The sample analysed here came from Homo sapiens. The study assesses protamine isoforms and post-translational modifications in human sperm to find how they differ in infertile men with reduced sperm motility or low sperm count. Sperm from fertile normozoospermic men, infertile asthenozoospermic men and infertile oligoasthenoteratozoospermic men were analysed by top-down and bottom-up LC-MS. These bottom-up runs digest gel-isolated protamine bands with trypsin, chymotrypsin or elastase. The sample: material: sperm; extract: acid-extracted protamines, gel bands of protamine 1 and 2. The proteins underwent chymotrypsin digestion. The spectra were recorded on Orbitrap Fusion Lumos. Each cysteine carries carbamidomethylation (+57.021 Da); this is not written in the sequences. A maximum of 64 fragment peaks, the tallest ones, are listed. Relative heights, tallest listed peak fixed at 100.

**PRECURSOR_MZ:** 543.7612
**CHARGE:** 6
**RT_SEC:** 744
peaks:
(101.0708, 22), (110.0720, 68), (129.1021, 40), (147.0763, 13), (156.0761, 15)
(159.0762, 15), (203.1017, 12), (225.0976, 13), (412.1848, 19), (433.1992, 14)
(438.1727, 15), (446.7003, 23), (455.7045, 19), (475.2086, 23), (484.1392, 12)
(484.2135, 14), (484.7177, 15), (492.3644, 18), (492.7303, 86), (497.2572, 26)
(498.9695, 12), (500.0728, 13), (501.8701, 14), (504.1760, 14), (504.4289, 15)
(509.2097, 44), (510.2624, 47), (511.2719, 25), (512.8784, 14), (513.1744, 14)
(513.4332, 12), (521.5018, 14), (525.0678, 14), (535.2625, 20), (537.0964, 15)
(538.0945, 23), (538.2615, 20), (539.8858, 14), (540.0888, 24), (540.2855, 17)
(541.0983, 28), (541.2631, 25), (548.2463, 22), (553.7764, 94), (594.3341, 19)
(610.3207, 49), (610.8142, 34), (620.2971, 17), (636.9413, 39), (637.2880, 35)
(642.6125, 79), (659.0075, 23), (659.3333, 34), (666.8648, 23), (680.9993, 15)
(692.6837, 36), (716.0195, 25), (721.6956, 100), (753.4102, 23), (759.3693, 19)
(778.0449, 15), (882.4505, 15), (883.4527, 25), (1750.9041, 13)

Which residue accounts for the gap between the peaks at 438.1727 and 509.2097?
A gap of 71.0370 fits alanine (A), residue mass 71.0371.

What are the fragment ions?
101.0708: immonium Q | 110.0720: immonium H | 147.0763: y_1 | 225.0976: int SH | 412.1848: b_8++ | 438.1727: b_4 | 446.7003: b_9-H2O++ | 455.7045: b_9++ | 475.2086: b_10-H2O++ | 484.2135: b_10++ | 484.7177: b_10++ iso1 | 497.2572: y_4 | 509.2097: b_5 | 510.2624: y_8++ | 548.2463: b_11++ | 553.7764: y_9++ | 610.3207: y_10++ | 642.6125: b_18+++ | 659.0075: y_16+++ | 666.8648: y_11++ | 692.6837: y_17+++ | 721.6956: y_18+++ | 753.4102: y_6 | 882.4505: y_7

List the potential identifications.
HGENAKGESGQSTNREQDLLSHEQKGRHQ
Reliability: firm